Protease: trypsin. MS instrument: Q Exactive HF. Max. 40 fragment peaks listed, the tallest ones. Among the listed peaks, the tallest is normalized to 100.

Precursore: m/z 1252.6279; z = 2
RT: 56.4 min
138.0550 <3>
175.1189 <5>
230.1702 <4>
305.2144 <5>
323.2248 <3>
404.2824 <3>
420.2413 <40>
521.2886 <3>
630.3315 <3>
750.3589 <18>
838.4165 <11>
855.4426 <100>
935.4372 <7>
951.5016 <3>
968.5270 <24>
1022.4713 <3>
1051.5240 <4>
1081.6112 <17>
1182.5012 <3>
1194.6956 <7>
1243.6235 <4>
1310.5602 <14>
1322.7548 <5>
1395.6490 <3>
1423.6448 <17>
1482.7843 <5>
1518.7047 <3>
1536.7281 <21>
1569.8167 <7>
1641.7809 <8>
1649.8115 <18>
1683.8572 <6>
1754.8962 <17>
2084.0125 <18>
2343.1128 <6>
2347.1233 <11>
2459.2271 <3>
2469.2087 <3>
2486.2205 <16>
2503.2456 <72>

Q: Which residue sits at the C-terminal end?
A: The residue is arginine (R).

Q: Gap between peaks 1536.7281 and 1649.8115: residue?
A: The interval measures 113.0834 and matches leucine or isoleucine (L/I), residue mass 113.0841.

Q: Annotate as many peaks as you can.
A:
  175.1189 y1 +R
  630.3315 y5
  855.4426 y7 +PQ
  968.5270 y8 +I
  1081.6112 y9 +I
  1194.6956 y10 +I
  1322.7548 y11 +Q
  1482.7843 y12 +C[+57.0215]
  1569.8167 y13 +S
  1683.8572 y14 +N
  1754.8962 y15 +A
  420.2413 b1 +[+304.2071]-N[+0.9840]
  521.2886 b2 +T
  750.3589 b4 +ND
  935.4372 b6 +AN
  1022.4713 b7 +S
  1182.5012 b8 +C[+57.0215]
  1310.5602 b9 +Q
  1423.6448 b10 +I
  1536.7281 b11 +I
  1649.8115 b12 +I
  838.4165 y7-NH3
  951.5016 y8-NH3
  1518.7047 b11-H2O
  1395.6490 a10
  1243.6235 precursor-H2O^2+
  305.2144 tag ion

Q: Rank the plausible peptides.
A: [+304.2071]-N[+0.9840]TNDANSC[+57.0215]QIIIPQNQVNR (prob. 99%)

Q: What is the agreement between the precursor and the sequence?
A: Theoretical m/z 1252.6278; mass error +0.1 ppm.

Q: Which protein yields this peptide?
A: Rab GDP dissociation inhibitor alpha (Gdi1, P50398), residues 310 to 328 (not unique: other genes encoding it, 1).

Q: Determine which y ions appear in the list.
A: y1, y5, y7, y8, y9, y10, y11, y12, y13, y14 and y15.

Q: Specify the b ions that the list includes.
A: b1, b2, b4, b6, b7, b8, b9, b10, b11 and b12.